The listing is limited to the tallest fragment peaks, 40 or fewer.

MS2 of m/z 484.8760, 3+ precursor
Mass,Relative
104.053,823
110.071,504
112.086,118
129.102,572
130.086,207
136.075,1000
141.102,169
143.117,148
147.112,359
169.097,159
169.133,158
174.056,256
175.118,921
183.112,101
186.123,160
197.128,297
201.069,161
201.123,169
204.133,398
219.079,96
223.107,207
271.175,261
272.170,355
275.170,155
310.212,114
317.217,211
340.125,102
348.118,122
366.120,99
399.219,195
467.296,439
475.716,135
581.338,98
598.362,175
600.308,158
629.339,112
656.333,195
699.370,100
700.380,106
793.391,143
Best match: MDSYYHSHDLGK (90%)
Mods: none
Error: -5.4 ppm
Bond coverage: 5 of 11
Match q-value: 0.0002
Protein's organism: Nitrospira moscoviensis
Neutral mass: 1451.606 Da
Explained peaks: 104.053 = M immonium, 110.071 = H immonium, 129.102 = y1-18, 130.086 = y1-17, 136.075 = Y immonium, 147.112 = y1, 186.123 = y2-18, 204.133 = y2, 219.079 = a2, 317.217 = y3, 340.125 = int SHD, 656.333 = y6, 793.391 = y7

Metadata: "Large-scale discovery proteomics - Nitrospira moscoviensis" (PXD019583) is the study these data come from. Organism of origin: Nitrospira moscoviensis. Conditions of this sample: run type: fraction series; strain: M-1; genome: NZ_CP011801.1; material: cells; medium: NOB mineral salts medium with nitrite; setting: membrane bioreactor, steady state; extract: soluble protein fraction, high pH reversed-phase fractionated; fraction: high pH fraction 3. Digest: trypsin. The instrument was Q Exactive.